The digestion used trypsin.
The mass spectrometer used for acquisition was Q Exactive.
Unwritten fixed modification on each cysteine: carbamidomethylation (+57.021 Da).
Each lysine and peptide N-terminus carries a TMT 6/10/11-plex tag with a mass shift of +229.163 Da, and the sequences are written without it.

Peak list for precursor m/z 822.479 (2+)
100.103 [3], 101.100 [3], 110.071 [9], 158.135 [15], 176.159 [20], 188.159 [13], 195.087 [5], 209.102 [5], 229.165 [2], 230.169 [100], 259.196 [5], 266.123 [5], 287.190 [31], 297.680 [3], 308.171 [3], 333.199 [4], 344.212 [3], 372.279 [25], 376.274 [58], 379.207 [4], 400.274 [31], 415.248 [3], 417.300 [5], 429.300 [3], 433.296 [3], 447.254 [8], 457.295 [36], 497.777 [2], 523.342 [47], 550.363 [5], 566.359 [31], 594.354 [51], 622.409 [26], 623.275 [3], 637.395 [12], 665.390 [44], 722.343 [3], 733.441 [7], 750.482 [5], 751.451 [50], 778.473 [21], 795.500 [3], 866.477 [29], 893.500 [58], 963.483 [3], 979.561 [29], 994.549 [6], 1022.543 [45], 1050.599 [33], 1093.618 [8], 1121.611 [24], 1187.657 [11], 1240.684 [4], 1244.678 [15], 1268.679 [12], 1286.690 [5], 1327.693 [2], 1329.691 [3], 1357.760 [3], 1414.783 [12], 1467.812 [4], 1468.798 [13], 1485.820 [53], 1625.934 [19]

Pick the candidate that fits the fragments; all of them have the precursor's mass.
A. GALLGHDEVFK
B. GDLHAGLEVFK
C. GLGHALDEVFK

Option C: GLGHALDEVFK. Matched b and y ions per candidate: 13 for A, 11 for B and 22 for C.

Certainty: 0.99
Ions assigned: y1 376.274, y2 523.342, y3 622.409, y4 751.451, y5 866.477, y6 979.561, y7 1050.599, y8 1187.657, y9 1244.678, y10 1357.760, b1 287.190, b2 400.274, b3 457.295, b4 594.354, b5 665.390, b5^2 333.199, b6 778.473, b7 893.500, b7^2 447.254, b8 1022.543, b9 1121.611, b10 1268.679, y4-18 733.441, a1 259.196, a2 372.279, a3 429.300, a4 566.359, a5 637.395, a6 750.482, a8 994.549, a9 1093.618, a10 1240.684, int. GH 195.087, int. HA 209.102, int. GHA 266.123, int. LGH 308.171, int. LGHA 379.207, immonium H 110.071, tag ion 230.169